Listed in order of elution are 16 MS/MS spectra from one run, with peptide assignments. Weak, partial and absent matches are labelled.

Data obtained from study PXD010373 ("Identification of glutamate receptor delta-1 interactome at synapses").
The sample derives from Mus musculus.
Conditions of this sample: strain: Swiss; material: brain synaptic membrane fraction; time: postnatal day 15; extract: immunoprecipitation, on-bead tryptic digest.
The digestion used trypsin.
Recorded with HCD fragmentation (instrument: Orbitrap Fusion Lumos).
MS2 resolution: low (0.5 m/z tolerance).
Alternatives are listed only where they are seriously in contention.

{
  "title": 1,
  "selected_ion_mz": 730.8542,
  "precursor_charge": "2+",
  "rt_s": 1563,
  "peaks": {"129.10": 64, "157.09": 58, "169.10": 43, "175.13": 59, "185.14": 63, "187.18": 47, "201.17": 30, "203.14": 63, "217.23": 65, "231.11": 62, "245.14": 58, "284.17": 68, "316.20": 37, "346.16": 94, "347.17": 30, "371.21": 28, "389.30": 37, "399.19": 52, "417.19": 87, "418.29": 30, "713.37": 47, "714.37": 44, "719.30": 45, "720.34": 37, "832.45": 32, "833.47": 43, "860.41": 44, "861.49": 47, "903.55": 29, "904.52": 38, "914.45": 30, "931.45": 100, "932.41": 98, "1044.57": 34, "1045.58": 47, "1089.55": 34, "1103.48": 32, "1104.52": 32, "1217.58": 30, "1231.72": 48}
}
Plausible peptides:
1. TEDAIATFNVDHK (near certain, 99%)
Calculated mass: 1459.6943 Da
Precursor mass error: -0.3 ppm
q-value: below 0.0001
Protein match: Neuron navigator 3 (Nav3, Q80TN7)
Protein positions: 2056-2068
Fragment annotation: 129.10 [y1-18], 203.14 [a2], 231.11 [b2], 284.17 [y2], 346.16 [b3], 371.21 [y6-18^2], 399.19 [y3], 417.19 [b4], 418.29 [b4 13C], 860.41 [y7], 914.45 [y8-17], 931.45 [y8], 1044.57 [y9]

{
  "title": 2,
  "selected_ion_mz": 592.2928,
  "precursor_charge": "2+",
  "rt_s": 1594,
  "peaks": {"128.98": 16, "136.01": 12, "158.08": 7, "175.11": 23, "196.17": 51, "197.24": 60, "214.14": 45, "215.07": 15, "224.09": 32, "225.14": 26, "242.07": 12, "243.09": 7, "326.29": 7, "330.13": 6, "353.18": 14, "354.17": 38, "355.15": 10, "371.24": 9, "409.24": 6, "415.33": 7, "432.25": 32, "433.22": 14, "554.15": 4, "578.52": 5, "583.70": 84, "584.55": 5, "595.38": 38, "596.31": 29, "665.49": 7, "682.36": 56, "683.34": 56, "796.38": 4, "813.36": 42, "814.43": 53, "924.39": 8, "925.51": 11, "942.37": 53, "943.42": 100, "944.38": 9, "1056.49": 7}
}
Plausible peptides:
1. QLEMSYGTVR (near certain, 99%)
Calculated mass: 1182.5703 Da
Precursor mass error: +0.6 ppm
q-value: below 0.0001
Protein match: Glutamate receptor ionotropic, delta-1 (Grid1, Q61627)
Protein positions: 674-683
Fragment annotation: 136.01 [immonium Y], 158.08 [y1-17], 175.11 [y1], 214.14 [a2], 224.09 [b2-18], 242.07 [b2], 353.18 [b3-18], 354.17 [b3-17], 355.15 [b3-17 13C], 371.24 [b3], 415.33 [y4-17], 432.25 [y4], 583.70 [parent-18^2], 595.38 [y5], 682.36 [y6], 796.38 [y7-17], 813.36 [y7], 924.39 [y8-18], 942.37 [y8]

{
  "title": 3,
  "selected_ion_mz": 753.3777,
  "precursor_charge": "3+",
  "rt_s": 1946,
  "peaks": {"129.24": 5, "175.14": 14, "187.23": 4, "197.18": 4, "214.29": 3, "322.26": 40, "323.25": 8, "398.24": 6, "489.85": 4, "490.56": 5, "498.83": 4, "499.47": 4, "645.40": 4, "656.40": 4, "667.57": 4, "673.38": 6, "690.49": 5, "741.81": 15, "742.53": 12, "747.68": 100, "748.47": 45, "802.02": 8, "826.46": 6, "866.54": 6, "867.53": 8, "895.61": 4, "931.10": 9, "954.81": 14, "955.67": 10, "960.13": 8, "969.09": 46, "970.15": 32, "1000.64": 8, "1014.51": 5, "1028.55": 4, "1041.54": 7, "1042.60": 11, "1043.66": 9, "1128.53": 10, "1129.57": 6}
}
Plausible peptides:
1. QIREEVASTVSSSYRNEFR (very likely, 90%)
Calculated mass: 2257.1087 Da
Precursor mass error: +1.1 ppm
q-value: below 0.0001
Protein match: Microtubule-associated protein 6 (Map6, Q7TSJ2)
Protein positions: 417-435
Fragment annotation: 175.14 [y1], 214.29 [a2], 322.26 [y2], 398.24 [b3], 498.83 [b9-18^2], 656.40 [b5], 747.68 [parent-18^3], 802.02 [y14^2], 826.46 [b7], 867.53 [y6-17], 931.10 [y16^2], 960.13 [b17-18^2], 969.09 [b17^2], 1014.51 [b9], 1041.54 [y8-17], 1042.60 [b18^2], 1128.53 [y9-17], 1129.57 [y9-17 13C]

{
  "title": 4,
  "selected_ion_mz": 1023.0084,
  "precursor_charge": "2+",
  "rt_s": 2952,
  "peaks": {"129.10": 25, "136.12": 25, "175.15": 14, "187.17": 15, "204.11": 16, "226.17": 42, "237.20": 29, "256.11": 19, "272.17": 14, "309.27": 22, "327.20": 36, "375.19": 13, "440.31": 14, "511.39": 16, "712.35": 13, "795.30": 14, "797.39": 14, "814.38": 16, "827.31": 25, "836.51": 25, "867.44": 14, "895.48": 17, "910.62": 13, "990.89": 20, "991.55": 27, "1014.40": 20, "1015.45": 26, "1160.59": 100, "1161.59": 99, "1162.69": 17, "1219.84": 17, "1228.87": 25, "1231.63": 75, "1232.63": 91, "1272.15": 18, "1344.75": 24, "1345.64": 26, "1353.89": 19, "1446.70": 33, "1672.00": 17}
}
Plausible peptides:
1. GSETPQTIAPSTYTSTYLK (very likely, 90%)
Calculated mass: 2044.0001 Da
Precursor mass error: +1.1 ppm
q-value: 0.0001
Protein match: Protein phosphatase 1 regulatory subunit 12B (Ppp1r12b, Q8BG95)
Protein positions: 536-554
Fragment annotation: 129.10 [y1-18], 136.12 [immonium Y], 256.11 [b3-18], 375.19 [b4], 712.35 [y6], 797.39 [b8-17], 814.38 [b8], 867.44 [b9-18], 1160.59 [y10], 1231.63 [y11], 1344.75 [y12]

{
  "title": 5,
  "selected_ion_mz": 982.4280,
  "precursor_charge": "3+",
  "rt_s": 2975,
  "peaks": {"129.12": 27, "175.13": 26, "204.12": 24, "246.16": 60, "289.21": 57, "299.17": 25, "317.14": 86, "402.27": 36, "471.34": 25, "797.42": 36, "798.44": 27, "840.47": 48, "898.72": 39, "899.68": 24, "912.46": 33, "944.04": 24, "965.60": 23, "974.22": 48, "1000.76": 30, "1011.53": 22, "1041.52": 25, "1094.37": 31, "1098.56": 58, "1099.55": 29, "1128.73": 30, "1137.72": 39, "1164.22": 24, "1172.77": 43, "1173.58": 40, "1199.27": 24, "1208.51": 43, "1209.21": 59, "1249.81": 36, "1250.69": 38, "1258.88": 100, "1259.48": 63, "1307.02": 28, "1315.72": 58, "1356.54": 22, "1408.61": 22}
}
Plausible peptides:
1. MGGAITAASWNHSSSMEEGEDSTFVTSR (very likely, 90%)
Calculated mass: 2944.2604 Da
Precursor mass error: +0.6 ppm
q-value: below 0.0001
Protein match: Leucine zipper protein 1 (Luzp1, B7ZW89)
Protein positions: 1044-1071
Fragment annotation: 175.13 [y1], 246.16 [b3], 299.17 [b4-18], 317.14 [b4], 402.27 [a5], 797.42 [y7], 912.46 [y8], 1000.76 [y18^2], 1041.52 [y9], 1098.56 [y10], 1099.55 [y10 13C], 1172.77 [y21^2], 1199.27 [y22-18^2], 1208.51 [y22^2], 1258.88 [y23^2], 1356.54 [y12]

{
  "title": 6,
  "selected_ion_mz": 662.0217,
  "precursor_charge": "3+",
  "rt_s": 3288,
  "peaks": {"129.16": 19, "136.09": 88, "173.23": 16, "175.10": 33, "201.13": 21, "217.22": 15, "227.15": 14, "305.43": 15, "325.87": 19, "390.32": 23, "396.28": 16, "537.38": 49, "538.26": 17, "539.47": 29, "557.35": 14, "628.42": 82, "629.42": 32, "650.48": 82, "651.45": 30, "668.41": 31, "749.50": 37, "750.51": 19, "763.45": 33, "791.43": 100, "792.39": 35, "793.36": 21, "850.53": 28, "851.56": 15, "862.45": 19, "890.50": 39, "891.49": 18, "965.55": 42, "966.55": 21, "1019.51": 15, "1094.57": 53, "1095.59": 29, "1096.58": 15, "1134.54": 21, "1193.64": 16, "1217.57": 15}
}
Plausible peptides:
1. RGELTAYVEDTVLFSKR (near certain, 99%)
Calculated mass: 1983.0425 Da
Precursor mass error: +0.4 ppm
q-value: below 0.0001
Protein match: Rho guanine nucleotide exchange factor 26 (Arhgef26, D3YYY8)
Protein positions: 657-673
Fragment annotation: 129.16 [a1], 136.09 [immonium Y], 175.10 [y1], 325.87 [y5^2], 390.32 [y3], 396.28 [b7^2], 537.38 [y4], 538.26 [y4 13C], 557.35 [b5], 628.42 [b6], 629.42 [b6 13C], 650.48 [y5], 651.45 [y5 13C], 749.50 [y6], 750.51 [y6 13C], 763.45 [a7], 791.43 [b7], 792.39 [b7 13C], 850.53 [y7], 851.56 [y7 13C], 890.50 [b8], 891.49 [b8 13C], 965.55 [y8], 966.55 [y8 13C], 1019.51 [b9], 1094.57 [y9], 1095.59 [y9 13C], 1134.54 [b10], 1193.64 [y10], 1217.57 [b11-18]

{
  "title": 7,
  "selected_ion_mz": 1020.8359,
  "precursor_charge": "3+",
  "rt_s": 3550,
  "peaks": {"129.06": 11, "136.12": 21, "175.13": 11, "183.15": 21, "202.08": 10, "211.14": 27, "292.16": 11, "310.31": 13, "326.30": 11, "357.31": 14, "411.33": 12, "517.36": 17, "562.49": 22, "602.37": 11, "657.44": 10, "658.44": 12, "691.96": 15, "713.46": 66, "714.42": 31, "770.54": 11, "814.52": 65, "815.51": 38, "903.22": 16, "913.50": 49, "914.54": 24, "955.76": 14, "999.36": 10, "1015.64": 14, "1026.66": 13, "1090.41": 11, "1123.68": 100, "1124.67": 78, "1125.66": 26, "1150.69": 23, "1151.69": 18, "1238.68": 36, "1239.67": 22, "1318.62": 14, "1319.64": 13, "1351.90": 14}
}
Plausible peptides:
1. NSMSSLPTHSTTSSYQLDPLVTPVGPTSR (very likely, 90%)
Calculated mass: 3059.4870 Da
Precursor mass error: -0.4 ppm
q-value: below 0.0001
Protein match: Leucine zipper putative tumor suppressor 1 (Lzts1, P60853)
Protein positions: 177-205
Fragment annotation: 136.12 [immonium Y], 175.13 [y1], 202.08 [b2], 357.31 [y7^2], 517.36 [y5], 562.49 [y11^2], 602.37 [b6-18], 713.46 [y7], 714.42 [y7 13C], 814.52 [y8], 815.51 [y8 13C], 903.22 [b17-18^2], 913.50 [y9], 914.54 [y9 13C], 1026.66 [y10], 1123.68 [y11], 1124.67 [y11 13C], 1238.68 [y12], 1239.67 [y12 13C], 1351.90 [y13]

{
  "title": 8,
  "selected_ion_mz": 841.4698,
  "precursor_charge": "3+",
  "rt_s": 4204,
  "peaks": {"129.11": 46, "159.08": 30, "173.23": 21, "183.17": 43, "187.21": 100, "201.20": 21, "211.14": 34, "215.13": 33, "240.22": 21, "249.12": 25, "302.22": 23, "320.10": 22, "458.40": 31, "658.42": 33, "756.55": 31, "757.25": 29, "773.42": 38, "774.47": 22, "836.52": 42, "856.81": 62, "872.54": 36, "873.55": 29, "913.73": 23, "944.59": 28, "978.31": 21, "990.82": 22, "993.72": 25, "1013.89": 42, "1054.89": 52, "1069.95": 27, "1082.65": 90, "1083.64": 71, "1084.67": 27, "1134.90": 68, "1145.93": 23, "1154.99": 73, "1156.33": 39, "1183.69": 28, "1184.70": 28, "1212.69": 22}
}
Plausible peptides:
1. TISLGAGDRQVIQTPLVDSLPVSR (very likely, 90%)
Calculated mass: 2521.3864 Da
Precursor mass error: +0.5 ppm
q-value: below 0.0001
Protein match: Myotubularin-related protein 5 (Sbf1, Q6ZPE2)
Protein positions: 185-208
Fragment annotation: 187.21 [a2], 215.13 [b2], 302.22 [b3], 458.40 [y4], 658.42 [y6], 773.42 [y7], 774.47 [y7 13C], 872.54 [y8], 990.82 [y18^2], 1054.89 [y20^2], 1082.65 [y10], 1083.64 [y10 13C], 1154.99 [y22^2], 1183.69 [y11]

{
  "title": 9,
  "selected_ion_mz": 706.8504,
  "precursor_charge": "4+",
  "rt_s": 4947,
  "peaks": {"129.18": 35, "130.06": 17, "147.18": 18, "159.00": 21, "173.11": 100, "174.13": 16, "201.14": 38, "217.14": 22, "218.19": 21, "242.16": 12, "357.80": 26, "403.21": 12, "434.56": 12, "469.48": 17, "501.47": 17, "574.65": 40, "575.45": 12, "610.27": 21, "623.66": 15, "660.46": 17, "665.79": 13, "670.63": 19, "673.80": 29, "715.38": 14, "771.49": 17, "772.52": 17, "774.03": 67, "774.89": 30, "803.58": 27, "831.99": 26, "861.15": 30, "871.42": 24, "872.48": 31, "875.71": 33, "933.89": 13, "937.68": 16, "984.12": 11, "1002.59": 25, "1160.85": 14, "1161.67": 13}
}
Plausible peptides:
1. SLMSSPEDLTKDFEELKAEEIDVAK (very likely, 90%)
Calculated mass: 2823.3736 Da
Precursor mass error: -0.4 ppm
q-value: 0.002
Protein match: Microtubule-associated protein 1B (Map1b, P14873)
Protein positions: 825-849
Fragment annotation: 129.18 [y1-18], 147.18 [y1], 173.11 [a2], 201.14 [b2], 218.19 [y2], 774.03 [y20^3], 803.58 [y7], 831.99 [y22^3], 875.71 [y23^3], 1002.59 [y9]

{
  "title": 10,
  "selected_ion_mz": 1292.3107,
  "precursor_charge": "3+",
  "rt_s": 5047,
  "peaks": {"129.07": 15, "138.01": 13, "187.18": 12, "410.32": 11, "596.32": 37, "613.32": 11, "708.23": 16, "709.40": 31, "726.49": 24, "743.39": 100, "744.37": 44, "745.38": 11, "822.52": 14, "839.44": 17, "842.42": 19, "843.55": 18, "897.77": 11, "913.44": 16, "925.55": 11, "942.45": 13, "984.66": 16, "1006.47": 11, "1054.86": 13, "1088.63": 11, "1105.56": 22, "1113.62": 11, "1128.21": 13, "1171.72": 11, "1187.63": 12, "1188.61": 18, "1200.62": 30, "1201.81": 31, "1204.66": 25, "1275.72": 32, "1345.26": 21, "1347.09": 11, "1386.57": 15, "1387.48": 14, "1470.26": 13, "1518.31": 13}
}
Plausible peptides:
1. VTITLTDVNDNPPKFPQSVYQMSVSEAAVPGEEVGR (very likely, 90%)
Calculated mass: 3873.9095 Da
Precursor mass error: +0.2 ppm
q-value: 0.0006
Protein match: Cadherin-11 (Cdh11, P55288)
Protein positions: 254-289
Fragment annotation: 726.49 [b7-18 or y7-17], 743.39 [y7], 842.42 [y8], 913.44 [y9], 984.66 [b18^2 or y10], 1113.62 [y11], 1200.62 [y12], 1345.26 [y25^2], 1386.57 [y14], 1387.48 [y14 13C]

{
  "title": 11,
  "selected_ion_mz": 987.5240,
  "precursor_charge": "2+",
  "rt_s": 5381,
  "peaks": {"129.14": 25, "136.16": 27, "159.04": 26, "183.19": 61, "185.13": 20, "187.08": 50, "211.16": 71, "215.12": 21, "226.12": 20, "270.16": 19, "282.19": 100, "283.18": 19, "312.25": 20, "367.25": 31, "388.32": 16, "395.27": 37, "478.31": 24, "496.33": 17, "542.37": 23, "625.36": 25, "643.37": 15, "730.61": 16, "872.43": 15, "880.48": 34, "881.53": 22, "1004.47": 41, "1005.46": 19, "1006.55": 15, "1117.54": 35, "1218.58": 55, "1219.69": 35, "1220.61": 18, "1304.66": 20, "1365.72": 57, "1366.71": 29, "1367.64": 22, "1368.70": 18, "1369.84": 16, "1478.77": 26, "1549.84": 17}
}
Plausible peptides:
1. TIPLALFTINEEDELQK (near certain, 99%)
Calculated mass: 1973.0357 Da
Precursor mass error: -1.2 ppm
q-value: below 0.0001
Protein match: Microtubule-associated protein 7 (Map7, A0A1L1SUN4)
Protein positions: 20-36
Fragment annotation: 129.14 [y1-18], 187.08 [a2], 215.12 [b2], 312.25 [b3], 388.32 [y3], 478.31 [b5-18], 496.33 [b5], 872.43 [y7-18], 880.48 [y15^2], 1004.47 [y8], 1005.46 [y8 13C], 1117.54 [y9], 1218.58 [y10], 1219.69 [y10 13C], 1365.72 [y11], 1366.71 [y11 13C], 1478.77 [y12], 1549.84 [y13]

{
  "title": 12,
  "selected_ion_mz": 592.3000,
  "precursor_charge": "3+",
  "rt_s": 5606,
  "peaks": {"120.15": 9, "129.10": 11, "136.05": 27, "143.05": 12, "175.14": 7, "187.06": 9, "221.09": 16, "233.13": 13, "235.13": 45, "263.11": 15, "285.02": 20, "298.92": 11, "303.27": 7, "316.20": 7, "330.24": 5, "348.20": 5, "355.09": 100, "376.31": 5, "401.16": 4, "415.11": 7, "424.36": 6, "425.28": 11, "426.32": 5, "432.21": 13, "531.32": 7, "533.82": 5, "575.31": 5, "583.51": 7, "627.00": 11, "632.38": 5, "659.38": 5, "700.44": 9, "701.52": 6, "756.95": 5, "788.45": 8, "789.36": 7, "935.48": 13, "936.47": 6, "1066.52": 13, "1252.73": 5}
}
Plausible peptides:
1. DFLFSVMFEQVERK (near certain, 99%)
Calculated mass: 1773.8760 Da
Precursor mass error: +1.2 ppm
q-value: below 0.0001
Protein match: Calcium uptake protein 2, mitochondrial (Micu2, Q8CD10)
Protein positions: 105-118
Fragment annotation: 120.15 [immonium F], 129.10 [y1-18], 235.13 [a2], 263.11 [b2], 303.27 [y2], 330.24 [y5^2], 348.20 [a3], 355.09 [b6^2], 376.31 [b3], 432.21 [y3], 531.32 [y4], 533.82 [y8^2], 583.51 [y9^2], 627.00 [y10^2], 659.38 [y5], 700.44 [y11^2], 756.95 [y12^2], 788.45 [y6], 935.48 [y7], 936.47 [y7 13C], 1066.52 [y8], 1252.73 [y10]

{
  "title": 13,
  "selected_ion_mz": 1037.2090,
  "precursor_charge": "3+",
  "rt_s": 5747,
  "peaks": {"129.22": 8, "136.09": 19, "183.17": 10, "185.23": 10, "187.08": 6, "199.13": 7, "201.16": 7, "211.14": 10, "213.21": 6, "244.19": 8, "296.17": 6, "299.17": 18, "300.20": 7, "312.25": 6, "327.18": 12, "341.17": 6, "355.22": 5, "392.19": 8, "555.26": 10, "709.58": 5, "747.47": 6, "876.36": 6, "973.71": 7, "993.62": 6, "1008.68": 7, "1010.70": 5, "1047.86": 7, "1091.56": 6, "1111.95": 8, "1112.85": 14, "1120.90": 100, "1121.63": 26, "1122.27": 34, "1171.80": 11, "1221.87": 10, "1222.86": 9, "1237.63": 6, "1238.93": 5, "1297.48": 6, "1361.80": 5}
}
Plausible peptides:
1. YYLDITTPPTPLQLQQFASLATNEKEK (toss-up, 60%)
Fragment annotation: 129.22 [y1-18], 136.09 [immonium Y], 299.17 [a2], 327.18 [b2], 555.26 [b4], 1010.70 [b17^2], 1111.95 [y20-18^2 or y20-17^2], 1120.90 [y20^2], 1221.87 [y22^2], 1237.63 [y11]

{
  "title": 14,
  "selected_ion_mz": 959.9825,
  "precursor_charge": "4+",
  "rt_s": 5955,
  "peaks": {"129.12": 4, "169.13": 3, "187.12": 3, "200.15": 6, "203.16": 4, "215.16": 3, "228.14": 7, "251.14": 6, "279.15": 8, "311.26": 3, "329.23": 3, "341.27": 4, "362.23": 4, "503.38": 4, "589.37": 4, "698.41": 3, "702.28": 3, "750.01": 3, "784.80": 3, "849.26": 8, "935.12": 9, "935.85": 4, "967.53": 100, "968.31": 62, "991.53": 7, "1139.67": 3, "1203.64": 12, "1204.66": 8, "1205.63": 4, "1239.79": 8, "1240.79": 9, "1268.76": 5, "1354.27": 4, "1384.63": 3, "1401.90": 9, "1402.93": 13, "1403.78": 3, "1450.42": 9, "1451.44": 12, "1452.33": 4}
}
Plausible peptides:
1. FMVQTIFAPPNISDMEAVWKEAKPDELMDSKLR (very likely, 90%)
Calculated mass: 3835.8987 Da
Precursor mass error: +0.6 ppm
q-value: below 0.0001
Protein match: Vesicle-associated membrane protein-associated protein A (Vapa, Q9WV55)
Protein positions: 95-127
Fragment annotation: 251.14 [a2], 279.15 [b2], 503.38 [y4], 589.37 [b5-18], 935.12 [y24^3], 967.53 [y25^3], 991.53 [y8], 1203.64 [y10], 1204.66 [y10 13C], 1239.79 [y21^2], 1401.90 [y24^2], 1402.93 [y12], 1403.78 [y12 13C], 1450.42 [y25^2]

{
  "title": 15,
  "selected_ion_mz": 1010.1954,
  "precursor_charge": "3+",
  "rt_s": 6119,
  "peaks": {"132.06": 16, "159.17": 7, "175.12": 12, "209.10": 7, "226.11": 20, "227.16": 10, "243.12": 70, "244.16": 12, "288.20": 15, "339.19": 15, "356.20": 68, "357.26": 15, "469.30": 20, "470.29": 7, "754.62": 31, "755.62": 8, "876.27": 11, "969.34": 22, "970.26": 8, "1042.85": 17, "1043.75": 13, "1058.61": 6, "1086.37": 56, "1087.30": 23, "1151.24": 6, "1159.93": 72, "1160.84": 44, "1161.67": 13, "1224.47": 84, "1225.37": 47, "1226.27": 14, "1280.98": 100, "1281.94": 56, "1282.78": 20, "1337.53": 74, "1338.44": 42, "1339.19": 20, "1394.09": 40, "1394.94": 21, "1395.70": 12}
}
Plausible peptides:
1. NQLLLEFSFWNEPVPRPGPNIYELR (near certain, 99%)
Calculated mass: 3027.5607 Da
Precursor mass error: +1.2 ppm
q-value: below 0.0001
Protein match: Protein NipSnap homolog 2 (Nipsnap2, O55126)
Protein positions: 161-185
Fragment annotation: 159.17 [immonium W], 175.12 [y1], 209.10 [y3^2], 226.11 [b2-17], 243.12 [b2], 288.20 [y2], 339.19 [b3-17], 356.20 [b3], 357.26 [b3 13C], 469.30 [b4], 470.29 [b4 13C], 754.62 [y13^2], 876.27 [y15^2], 969.34 [y16^2], 1042.85 [y17^2], 1058.61 [y9], 1086.37 [y18^2], 1159.93 [y19^2], 1224.47 [y20^2], 1280.98 [y21^2], 1337.53 [y22^2], 1394.09 [y23^2]

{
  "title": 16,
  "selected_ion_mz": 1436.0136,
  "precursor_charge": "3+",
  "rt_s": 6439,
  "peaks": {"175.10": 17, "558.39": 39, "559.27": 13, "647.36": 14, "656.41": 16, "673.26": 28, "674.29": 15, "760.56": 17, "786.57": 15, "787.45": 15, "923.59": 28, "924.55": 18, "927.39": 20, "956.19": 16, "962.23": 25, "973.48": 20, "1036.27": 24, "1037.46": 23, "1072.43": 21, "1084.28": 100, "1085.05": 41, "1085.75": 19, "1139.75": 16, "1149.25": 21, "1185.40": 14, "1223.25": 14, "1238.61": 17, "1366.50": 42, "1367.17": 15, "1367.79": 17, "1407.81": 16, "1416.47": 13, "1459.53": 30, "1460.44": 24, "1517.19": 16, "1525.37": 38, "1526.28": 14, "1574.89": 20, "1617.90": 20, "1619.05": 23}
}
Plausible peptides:
1. VSEQNDADNVSVMSVSSNFEPFATDDLGNTVIHLDQALAR (very likely, 90%)
Calculated mass: 4305.0132 Da
Precursor mass error: +1.3 ppm
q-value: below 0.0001
Protein match: Pericentriolar material 1 protein (Pcm1, Q9R0L6)
Protein positions: 1482-1521
Fragment annotation: 175.10 [y1], 558.39 [y5], 559.27 [y5 13C], 656.41 [y6-17 or b6-17], 673.26 [y6 or b6], 786.57 [y7], 923.59 [y8], 924.55 [y8 13C], 962.23 [y18^2], 973.48 [b9 or y27^3], 1072.43 [b10], 1084.28 [y20^2], 1139.75 [y21-18^2], 1366.50 [y25^2], 1407.81 [y13], 1459.53 [y27^2 or b14-17], 1617.90 [y30^2 or y15-18]